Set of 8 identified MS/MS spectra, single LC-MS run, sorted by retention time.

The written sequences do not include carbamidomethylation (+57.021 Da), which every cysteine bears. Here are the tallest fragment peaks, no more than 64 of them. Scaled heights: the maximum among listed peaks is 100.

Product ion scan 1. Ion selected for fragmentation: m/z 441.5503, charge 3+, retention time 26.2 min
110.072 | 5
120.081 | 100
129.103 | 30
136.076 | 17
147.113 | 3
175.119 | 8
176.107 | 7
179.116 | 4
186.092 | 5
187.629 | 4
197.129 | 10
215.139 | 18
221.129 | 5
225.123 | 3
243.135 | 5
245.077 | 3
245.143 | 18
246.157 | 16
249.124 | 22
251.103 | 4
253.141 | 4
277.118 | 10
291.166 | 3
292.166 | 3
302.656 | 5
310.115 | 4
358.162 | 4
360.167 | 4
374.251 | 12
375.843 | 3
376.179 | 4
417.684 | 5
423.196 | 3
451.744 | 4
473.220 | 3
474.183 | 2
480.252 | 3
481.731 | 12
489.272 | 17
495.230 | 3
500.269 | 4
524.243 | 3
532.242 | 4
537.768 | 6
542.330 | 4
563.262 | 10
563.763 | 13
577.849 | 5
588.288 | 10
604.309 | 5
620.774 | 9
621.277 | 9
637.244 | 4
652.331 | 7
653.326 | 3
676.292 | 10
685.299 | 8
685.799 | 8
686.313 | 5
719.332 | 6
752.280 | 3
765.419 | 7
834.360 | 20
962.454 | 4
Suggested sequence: FTN(+0.98)GHLYPTGSK (prob. 0.99)
Fragment ions: 110.072 -> imm(H), 120.081 -> imm(F), 129.103 -> y1-H2O, 136.076 -> imm(Y), 147.113 -> y1, 221.129 -> a2, 249.124 -> b2, 291.166 -> y3, 310.115 -> N(+0.98)GH internal, 423.196 -> N(+0.98)GHL internal, 451.744 -> y8++, 480.252 -> y9++, 489.272 -> y5, 537.768 -> y10++, 588.288 -> y11++, 652.331 -> y6, 765.419 -> y7

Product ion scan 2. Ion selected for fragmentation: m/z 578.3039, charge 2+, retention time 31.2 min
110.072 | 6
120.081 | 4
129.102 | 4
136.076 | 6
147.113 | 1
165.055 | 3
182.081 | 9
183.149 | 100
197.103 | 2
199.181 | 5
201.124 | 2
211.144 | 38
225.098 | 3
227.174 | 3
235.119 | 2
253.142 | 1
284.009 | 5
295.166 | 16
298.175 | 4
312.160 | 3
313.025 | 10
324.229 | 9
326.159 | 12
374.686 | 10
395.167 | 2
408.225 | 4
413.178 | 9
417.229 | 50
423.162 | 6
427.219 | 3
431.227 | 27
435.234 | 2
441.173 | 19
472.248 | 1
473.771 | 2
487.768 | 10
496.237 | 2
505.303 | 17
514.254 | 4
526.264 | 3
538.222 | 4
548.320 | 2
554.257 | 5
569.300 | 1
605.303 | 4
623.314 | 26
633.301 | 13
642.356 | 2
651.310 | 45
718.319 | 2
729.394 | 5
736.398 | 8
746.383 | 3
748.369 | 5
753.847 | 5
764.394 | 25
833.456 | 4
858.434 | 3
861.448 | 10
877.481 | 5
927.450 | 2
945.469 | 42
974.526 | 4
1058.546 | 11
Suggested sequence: PISESHPILY (prob. 0.99)
Fragment ions: 110.072 -> imm(H), 136.076 -> imm(Y), 182.081 -> y1, 183.149 -> a2, 197.103 -> SH-CO internal, 199.181 -> IL-CO internal, 201.124 -> IS internal, 211.144 -> b2, 225.098 -> SH internal, 227.174 -> IL internal, 235.119 -> HP internal, 295.166 -> y2, 298.175 -> b3, 324.229 -> PIL internal, 326.159 -> b6++, 374.686 -> b7++, 427.219 -> b4, 431.227 -> b8++, 435.234 -> SHPI internal, 441.173 -> SESH internal, 487.768 -> b9++, 496.237 -> b5-H2O, 505.303 -> y4, 514.254 -> b5, 569.300 -> parent-H2O++, 623.314 -> a6, 633.301 -> b6-H2O, 642.356 -> y5, 651.310 -> b6, 729.394 -> y6, 748.369 -> b7, 833.456 -> a8, 858.434 -> y7, 861.448 -> b8, 927.450 -> y8-H2O, 945.469 -> y8, 974.526 -> b9, 1058.546 -> y9

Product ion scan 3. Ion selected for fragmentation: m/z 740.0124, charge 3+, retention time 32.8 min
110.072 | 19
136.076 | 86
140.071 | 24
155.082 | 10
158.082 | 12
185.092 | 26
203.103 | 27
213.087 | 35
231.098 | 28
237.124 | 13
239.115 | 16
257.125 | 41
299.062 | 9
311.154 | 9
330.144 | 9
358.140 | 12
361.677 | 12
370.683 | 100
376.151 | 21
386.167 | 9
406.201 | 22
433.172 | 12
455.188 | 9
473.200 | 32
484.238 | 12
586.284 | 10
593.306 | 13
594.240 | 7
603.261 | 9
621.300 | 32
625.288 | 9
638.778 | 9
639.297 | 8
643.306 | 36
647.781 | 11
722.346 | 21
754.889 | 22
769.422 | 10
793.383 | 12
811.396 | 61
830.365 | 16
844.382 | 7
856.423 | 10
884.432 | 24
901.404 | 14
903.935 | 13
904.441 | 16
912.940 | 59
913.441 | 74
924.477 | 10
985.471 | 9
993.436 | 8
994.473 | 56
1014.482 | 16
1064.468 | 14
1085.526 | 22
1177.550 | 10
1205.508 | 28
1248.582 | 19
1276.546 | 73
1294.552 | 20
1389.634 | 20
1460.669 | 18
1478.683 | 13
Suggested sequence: ETYGGSDLREDAIAPGISEHT (prob. 0.99)
Fragment ions: 110.072 -> imm(H), 136.076 -> imm(Y), 155.082 -> PG internal, 203.103 -> a2, 213.087 -> b2-H2O, 231.098 -> b2, 239.115 -> y2-H2O, 257.125 -> y2, 361.677 -> y7-H2O++, 370.683 -> y7++, 376.151 -> b3-H2O, 386.167 -> y3, 406.201 -> y8++, 433.172 -> b4-H2O, 455.188 -> y4-H2O, 473.200 -> y4, 484.238 -> PGISE internal, 586.284 -> y5, 603.261 -> b11-H2O++, 621.300 -> PGISEH internal, 625.288 -> y6-H2O, 638.778 -> b12-H2O++, 643.306 -> y6, 647.781 -> b12++, 722.346 -> y7-H2O, 754.889 -> y14++, 793.383 -> y8-H2O, 811.396 -> y8, 884.432 -> y17++, 903.935 -> y18-H2O++, 904.441 -> y18-H2O++ iso1, 912.940 -> y18++, 913.441 -> y18++ iso1, 924.477 -> y9, 985.471 -> y19-H2O++, 994.473 -> y19++, 1205.508 -> b11-H2O, 1276.546 -> b12-H2O, 1294.552 -> b12, 1389.634 -> b13-H2O, 1460.669 -> b14-H2O, 1478.683 -> b14

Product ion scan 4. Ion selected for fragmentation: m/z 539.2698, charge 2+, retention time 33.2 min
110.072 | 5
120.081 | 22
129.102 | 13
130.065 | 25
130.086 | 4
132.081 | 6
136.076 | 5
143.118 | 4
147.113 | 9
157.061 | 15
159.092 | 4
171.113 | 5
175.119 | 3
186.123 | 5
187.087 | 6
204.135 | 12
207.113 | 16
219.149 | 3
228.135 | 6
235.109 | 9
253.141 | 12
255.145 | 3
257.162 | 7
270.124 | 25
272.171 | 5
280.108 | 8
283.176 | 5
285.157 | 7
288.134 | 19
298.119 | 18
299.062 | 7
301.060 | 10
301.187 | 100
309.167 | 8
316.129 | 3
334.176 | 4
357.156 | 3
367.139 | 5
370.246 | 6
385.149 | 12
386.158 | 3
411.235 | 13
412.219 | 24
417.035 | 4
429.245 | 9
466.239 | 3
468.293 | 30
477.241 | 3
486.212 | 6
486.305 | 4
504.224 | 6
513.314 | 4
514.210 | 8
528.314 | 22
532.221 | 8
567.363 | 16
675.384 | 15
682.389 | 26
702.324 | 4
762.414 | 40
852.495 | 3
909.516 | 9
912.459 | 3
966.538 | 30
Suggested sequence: EWSFVQPGK (prob. 0.99)
Fragment ions: 120.081 -> imm(F), 129.102 -> y1-H2O, 130.086 -> y1-NH3, 147.113 -> y1, 159.092 -> imm(W), 186.123 -> y2-H2O, 204.135 -> y2, 207.113 -> SF-CO internal, 228.135 -> VQ internal, 235.109 -> SF internal, 283.176 -> y3-H2O, 288.134 -> a2, 298.119 -> b2-H2O, 301.187 -> y3, 316.129 -> b2, 334.176 -> SFV internal, 385.149 -> b3-H2O, 411.235 -> y4-H2O, 412.219 -> y4-NH3, 429.245 -> y4, 466.239 -> y8-NH3++, 528.314 -> y5, 532.221 -> b4-H2O, 675.384 -> y6, 762.414 -> y7

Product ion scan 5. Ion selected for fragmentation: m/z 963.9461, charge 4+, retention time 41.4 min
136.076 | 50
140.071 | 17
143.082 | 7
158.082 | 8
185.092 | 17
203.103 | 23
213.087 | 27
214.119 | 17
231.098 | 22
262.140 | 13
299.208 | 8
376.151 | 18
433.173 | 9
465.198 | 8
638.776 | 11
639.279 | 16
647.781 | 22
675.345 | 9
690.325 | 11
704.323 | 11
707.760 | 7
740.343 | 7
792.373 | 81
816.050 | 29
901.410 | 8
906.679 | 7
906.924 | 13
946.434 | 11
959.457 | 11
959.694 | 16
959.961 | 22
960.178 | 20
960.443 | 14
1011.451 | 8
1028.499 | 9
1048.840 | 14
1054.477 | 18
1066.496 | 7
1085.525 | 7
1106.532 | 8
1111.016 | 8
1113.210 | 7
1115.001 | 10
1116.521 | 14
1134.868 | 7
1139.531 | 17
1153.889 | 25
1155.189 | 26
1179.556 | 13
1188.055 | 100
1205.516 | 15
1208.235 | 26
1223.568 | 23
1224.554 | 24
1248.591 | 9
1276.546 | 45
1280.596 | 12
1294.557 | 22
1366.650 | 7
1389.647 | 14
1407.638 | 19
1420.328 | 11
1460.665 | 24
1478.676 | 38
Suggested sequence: ETYGGSDLREDAIAPGISEHTCMRADSSKGFLERP (prob. 0.90)
Fragment ions: 136.076 -> imm(Y), 203.103 -> a2, 213.087 -> b2-H2O, 231.098 -> b2, 376.151 -> b3-H2O, 433.173 -> b4-H2O, 638.776 -> b12-H2O++, 639.279 -> b12-NH3++, 647.781 -> b12++, 704.323 -> b13++, 792.373 -> y21+++, 816.050 -> y22+++, 946.434 -> y16++, 959.457 -> parent-H2O++++, 959.694 -> parent-NH3++++, 1054.477 -> y18++, 1111.016 -> y19++, 1134.868 -> y31+++, 1139.531 -> y20++, 1153.889 -> y32+++, 1179.556 -> y21-NH3++, 1188.055 -> y21++, 1205.516 -> b11-H2O, 1208.235 -> y33+++, 1223.568 -> y22++, 1276.546 -> b12-H2O, 1294.557 -> b12, 1389.647 -> b13-H2O, 1407.638 -> b13, 1460.665 -> b27++, 1478.676 -> b14

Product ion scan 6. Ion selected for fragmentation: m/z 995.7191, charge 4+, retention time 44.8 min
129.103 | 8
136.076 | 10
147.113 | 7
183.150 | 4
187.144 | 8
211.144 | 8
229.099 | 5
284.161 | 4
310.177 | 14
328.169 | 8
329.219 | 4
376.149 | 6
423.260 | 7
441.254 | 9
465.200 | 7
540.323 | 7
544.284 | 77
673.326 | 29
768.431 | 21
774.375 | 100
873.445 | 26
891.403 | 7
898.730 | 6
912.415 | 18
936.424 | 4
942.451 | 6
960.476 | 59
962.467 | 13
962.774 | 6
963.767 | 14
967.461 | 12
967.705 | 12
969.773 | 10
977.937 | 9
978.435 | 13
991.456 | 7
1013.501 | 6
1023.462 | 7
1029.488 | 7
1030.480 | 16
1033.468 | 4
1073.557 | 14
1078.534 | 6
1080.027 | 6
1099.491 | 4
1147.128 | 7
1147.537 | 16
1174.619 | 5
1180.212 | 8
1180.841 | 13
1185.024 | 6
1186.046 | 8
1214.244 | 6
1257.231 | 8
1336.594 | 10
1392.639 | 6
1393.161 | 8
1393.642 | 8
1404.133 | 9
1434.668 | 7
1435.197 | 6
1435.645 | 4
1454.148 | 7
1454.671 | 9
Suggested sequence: TNLSLTSSGTYRCVATNQM(+15.99)GSASCELTLSVTEPSQGR (prob. 0.90)
Fragment ions: 136.076 -> imm(Y), 544.284 -> y5, 673.326 -> y6, 774.375 -> y7, 873.445 -> y8, 960.476 -> y9, 991.456 -> parent-NH3++++, 1073.557 -> y10, 1454.148 -> b27++

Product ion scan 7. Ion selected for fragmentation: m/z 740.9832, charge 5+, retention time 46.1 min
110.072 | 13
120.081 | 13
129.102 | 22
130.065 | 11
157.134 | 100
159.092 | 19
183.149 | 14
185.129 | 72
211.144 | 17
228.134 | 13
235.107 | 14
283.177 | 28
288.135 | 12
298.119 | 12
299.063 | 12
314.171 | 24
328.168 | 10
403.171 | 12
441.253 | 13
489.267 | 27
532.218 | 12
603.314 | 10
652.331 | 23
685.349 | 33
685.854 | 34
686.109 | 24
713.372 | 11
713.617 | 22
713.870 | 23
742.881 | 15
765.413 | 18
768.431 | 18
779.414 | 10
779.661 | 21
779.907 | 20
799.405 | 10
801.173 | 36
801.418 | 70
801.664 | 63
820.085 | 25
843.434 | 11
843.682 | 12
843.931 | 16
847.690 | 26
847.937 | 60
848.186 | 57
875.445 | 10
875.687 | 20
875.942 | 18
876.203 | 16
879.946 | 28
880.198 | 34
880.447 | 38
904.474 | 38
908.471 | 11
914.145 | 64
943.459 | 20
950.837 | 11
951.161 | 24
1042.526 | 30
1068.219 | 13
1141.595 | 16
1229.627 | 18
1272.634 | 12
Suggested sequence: ALEWSFVQPGKPISESHPILYFTNGHLYPTGSK (prob. 0.90)
Fragment ions: 110.072 -> imm(H), 120.081 -> imm(F), 129.102 -> y1-H2O, 157.134 -> a2, 159.092 -> imm(W), 185.129 -> b2, 283.177 -> PGK internal, 314.171 -> b3, 489.267 -> y5, 603.314 -> y16+++, 652.331 -> y6, 765.413 -> y7, 799.405 -> y14++, 820.085 -> y22+++, 904.474 -> y16++, 914.145 -> y25+++, 943.459 -> b8-H2O, 1229.627 -> y22++

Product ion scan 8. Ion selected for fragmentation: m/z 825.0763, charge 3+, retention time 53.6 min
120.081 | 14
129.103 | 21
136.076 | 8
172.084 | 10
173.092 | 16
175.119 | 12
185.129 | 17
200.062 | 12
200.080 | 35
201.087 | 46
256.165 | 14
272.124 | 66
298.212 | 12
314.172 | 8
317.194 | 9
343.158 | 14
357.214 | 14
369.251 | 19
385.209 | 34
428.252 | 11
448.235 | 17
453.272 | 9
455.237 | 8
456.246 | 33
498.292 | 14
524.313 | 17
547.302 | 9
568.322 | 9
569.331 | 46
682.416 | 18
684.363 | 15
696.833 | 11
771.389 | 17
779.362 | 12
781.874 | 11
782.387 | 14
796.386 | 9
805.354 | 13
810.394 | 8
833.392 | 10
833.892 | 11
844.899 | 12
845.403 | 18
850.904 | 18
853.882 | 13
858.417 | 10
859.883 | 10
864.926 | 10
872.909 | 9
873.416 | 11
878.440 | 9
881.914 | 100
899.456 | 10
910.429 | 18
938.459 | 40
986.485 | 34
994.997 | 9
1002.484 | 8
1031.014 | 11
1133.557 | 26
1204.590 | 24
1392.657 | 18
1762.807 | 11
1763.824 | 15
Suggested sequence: (+43.01)-EALALLPCGLGMAFSQSHVMAAR (prob. 0.99)
Fragment ions: 120.081 -> imm(F), 175.119 -> y1, 256.165 -> ALA internal, 298.212 -> LAL internal, 317.194 -> y3, 369.251 -> ALAL internal, 448.235 -> y4, 547.302 -> y5, 684.363 -> y6, 696.833 -> y13++, 771.389 -> y7, 899.456 -> y8, 910.429 -> y17++, 986.485 -> y9, 1133.557 -> y10, 1204.590 -> y11, 1392.657 -> y13

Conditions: The analysed material came from Homo sapiens. Which fragmentation method? HCD.